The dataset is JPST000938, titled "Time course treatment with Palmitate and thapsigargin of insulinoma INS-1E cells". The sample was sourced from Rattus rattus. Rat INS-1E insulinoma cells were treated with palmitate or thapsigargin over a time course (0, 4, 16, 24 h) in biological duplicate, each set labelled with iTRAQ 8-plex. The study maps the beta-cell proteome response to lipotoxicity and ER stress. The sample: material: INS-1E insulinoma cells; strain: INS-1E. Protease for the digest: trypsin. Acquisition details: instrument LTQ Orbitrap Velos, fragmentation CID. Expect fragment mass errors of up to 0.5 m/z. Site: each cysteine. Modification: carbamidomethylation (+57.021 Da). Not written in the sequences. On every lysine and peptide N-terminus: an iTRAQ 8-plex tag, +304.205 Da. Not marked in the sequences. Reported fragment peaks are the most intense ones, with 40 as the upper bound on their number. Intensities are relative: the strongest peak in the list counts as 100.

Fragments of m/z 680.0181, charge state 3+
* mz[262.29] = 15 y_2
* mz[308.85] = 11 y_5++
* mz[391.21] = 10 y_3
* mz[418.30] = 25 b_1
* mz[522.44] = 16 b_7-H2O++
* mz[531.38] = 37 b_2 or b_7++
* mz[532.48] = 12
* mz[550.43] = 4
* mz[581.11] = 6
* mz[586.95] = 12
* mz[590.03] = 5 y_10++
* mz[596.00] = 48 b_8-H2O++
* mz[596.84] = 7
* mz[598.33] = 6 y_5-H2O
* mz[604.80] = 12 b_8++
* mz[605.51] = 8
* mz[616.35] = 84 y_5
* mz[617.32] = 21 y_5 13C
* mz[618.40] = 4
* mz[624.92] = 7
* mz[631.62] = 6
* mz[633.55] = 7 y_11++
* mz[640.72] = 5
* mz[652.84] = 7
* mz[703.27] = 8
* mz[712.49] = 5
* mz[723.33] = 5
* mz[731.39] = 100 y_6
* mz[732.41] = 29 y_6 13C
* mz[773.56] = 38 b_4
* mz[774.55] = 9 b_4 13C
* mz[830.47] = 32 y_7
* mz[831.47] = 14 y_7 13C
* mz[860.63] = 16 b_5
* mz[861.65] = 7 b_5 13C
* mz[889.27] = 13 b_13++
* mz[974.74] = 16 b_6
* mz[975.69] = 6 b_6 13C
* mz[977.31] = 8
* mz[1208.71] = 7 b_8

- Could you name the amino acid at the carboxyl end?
  Arginine [R].

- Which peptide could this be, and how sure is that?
  LLELSNSM[+15.9949]VDPQESR
Assignment confidence: very strong, 99%

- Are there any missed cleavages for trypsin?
  No.